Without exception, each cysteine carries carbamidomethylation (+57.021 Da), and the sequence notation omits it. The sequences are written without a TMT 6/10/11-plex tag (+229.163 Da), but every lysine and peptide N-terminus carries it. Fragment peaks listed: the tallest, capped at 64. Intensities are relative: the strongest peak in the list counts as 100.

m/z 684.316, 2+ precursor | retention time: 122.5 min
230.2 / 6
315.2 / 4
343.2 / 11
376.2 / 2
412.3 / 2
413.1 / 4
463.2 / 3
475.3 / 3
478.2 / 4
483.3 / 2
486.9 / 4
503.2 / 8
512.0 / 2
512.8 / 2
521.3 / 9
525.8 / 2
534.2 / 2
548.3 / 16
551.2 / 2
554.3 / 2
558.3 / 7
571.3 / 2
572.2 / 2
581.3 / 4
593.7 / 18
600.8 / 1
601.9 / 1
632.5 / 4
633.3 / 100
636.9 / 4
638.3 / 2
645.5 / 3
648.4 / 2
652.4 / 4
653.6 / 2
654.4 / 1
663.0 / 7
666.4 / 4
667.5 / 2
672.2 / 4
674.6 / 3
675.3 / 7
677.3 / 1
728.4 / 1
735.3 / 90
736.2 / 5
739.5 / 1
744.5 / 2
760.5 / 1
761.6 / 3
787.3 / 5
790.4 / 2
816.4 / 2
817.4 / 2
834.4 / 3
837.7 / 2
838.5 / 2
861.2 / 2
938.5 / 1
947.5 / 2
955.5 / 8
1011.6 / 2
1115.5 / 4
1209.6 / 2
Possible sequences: {"GSCVPGPACAY": "99%"}
PTMs: only the fixed ones
Calculated monoisotopic mass: 1366.6212 Da
Matched intensity: 57%
Backbone bonds with an ion: 5 of 10
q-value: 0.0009
Source protein: Isoleucine--tRNA ligase, cytoplasmic (Iars1, F1LS86)
Residues: 1072-1082
Residues whose order the peaks leave open: G1-C3, P5-G6, P7-A8, A10-Y11
Assigned peaks: 413.1 (y3+), 534.2 (b3+), 581.3 (y5+), 633.3 (b4+), 675.3 (p-H2O++), 735.3 (y7+), 736.2 (y7+ M+1), 787.3 (b6+), 816.4 (y8-H2O+), 834.4 (y8+), 955.5 (b8+), 1115.5 (b9+)

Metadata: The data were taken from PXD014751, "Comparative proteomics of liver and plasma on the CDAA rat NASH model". Sampled organism(s): Rattus norvegicus. Recorded for this sample: strain: Han Wistar (RjHan:WI); time: 12 weeks on diet; diet: CDAA and CSAA animals mixed in one TMT plex. enzyme=trypsin. MS2 spectra: CID, acquired on Orbitrap Fusion Lumos. The fragment scans are low resolution (about ±0.5 m/z).